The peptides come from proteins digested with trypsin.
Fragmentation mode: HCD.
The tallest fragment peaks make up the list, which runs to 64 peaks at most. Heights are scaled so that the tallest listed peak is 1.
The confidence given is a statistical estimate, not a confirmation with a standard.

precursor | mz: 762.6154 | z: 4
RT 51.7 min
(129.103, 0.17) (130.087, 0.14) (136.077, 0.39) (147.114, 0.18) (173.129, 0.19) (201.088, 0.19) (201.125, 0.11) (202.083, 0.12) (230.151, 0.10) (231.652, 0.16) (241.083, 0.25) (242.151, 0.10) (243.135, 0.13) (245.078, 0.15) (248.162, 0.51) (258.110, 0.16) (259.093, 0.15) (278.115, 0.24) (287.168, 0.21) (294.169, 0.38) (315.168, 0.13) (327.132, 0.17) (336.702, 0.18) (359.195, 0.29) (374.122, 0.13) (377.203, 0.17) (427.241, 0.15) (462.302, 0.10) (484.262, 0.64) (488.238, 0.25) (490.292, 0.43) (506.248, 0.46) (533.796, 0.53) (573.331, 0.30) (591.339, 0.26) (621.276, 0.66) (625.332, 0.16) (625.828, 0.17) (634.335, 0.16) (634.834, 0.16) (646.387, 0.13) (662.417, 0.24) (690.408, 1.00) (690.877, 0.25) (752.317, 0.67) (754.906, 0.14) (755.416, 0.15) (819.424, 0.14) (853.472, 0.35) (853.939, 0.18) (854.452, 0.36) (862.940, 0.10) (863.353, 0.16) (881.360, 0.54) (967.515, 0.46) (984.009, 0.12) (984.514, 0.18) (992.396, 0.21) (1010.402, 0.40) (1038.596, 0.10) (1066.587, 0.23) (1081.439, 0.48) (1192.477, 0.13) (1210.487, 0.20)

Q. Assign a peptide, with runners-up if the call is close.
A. RHPVTVYNVSNLQESLEAEEMDEETK
ID confidence: near certain, 99%

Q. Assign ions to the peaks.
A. 147.114 [y1]; 248.162 [y2]; 377.203 [y3]; 506.248 [y4]; 621.276 [y5]; 752.317 [y6]; 881.360 [y7]; 1010.402 [y8]; 1081.439 [y9]; 1210.487 [y10]; 294.169 [b2]; 490.292 [b4]; 591.339 [b5]; 690.408 [b6]; 853.472 [b7]; 427.241 [b7^2+]; 967.515 [b8]; 484.262 [b8^2+]; 1066.587 [b9]; 533.796 [b9^2+]; 634.335 [b11^2+]; 690.877 [b12^2+]; 754.906 [b13^2+]; 819.424 [b14^2+]; 862.940 [b15^2+]; 984.009 [b17^2+]; 129.103 [y1-H2O]; 130.087 [y1-NH3]; 230.151 [y2-H2O]; 359.195 [y3-H2O]; 488.238 [y4-H2O]; 863.353 [y7-H2O]; 992.396 [y8-H2O]; 1192.477 [y10-H2O]; 573.331 [b5-H2O]; 287.168 [b5-H2O^2+]; 336.702 [b6-H2O^2+]; 625.332 [b11-H2O^2+]; 853.939 [b15-H2O^2+]; 662.417 [a6]; 1038.596 [a9]; 173.129 [int. VT-CO]; 201.088 [int. EA]; 201.125 [int. VT]; 202.083 [int. SN]; 241.083 [int. EE-H2O]; 242.151 [int. LQ]; 243.135 [int. LE]; 245.078 [int. DE]; 258.110 [int. QE]; 259.093 [int. EE]; 278.115 [int. YN]; 315.168 [int. SNL]; 374.122 [int. DEE]; 136.077 [Imm-Y]; 625.828 [b11-H2O^2+ 13C]; 634.834 [b11^2+ 13C]; 984.514 [b17^2+ 13C]

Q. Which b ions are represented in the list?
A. b2, b4, b5, b6, b7, b8, b9, b11, b12, b13, b14, b15 and b17.

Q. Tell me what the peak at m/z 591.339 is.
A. m/z 591.339 is identified as b5, representing the first 5 residues (RHPVT), charge 1+.

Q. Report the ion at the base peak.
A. For m/z 690.408, the assignment is b6: the first 6 residues (RHPVTV), charge 1+.

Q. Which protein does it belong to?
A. Zinc finger FYVE domain-containing protein 1 (ZFYVE1, Q9HBF4), residues 115 to 140.